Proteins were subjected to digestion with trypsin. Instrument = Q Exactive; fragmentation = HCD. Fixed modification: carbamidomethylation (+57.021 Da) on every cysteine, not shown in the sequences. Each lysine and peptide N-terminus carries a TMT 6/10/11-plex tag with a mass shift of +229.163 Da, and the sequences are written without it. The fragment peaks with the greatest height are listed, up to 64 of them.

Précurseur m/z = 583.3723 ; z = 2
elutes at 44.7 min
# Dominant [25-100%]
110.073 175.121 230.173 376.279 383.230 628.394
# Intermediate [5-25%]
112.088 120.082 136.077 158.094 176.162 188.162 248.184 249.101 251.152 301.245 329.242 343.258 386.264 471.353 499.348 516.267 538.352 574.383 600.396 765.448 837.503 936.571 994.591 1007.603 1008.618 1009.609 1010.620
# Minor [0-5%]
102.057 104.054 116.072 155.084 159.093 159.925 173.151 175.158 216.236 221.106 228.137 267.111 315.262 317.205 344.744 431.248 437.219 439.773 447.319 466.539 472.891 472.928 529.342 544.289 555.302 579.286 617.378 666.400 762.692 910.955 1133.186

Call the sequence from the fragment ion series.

Charge 2+ and m/z 583.3723 put the neutral mass of the precursor at 1164.730 Da.

Series: y; read from: C-terminus; start: water plus a proton (19.018):
y1 175.121: +156.103 = R
y ion 538.352: +363.231 = a stretch of undetermined residues
y ion 837.503: +299.151 = possibly L/I + W
Intact peptide (MH+) less the final y ion: 328.23 = V with the terminal +229.16

With a proton (1.007) as the starting point, the b ladder from the N-terminus reads:
b1 329.242: +328.235 = V with the terminal +229.16
b2 386.264: +57.022 = G
b3 499.348: +113.084 = L/I
b4 628.394: +129.046 = E
b5 765.448: +137.054 = H
MH+ minus water minus the last b ion: 382.28 = a stretch of undetermined residues

From b 765.448, y 175.121 and the neutral mass: 226.18 = tentatively L/I + L/I

Result: VGLEH{226.18}R, incomplete where a mass is shown. L stands for leucine or isoleucine, which have the same mass.

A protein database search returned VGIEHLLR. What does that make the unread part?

- LL: calculated 226.168, observed 226.18
Calculated mass 1164.718 Da; observed 1164.730 Da.

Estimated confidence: very high, 99%
Ions assigned: 230.17 is intact tag, 110.07 is immonium H, 175.12 is y1, 628.39 is b4, 383.23 is b5++, 765.45 is b5, 538.35 is y4, 837.50 is y7, 158.09 is y1-NH3, 499.35 is b3, 329.24 is b1, 600.40 is a4, 249.10 is int EH-H2O, 251.15 is int HL, 301.25 is a1, 386.26 is b2, 112.09 is immonium R-NH3, 471.35 is a3, 437.22 is int GIEH, 439.77 is b6++, 267.11 is int EH, 102.06 is immonium E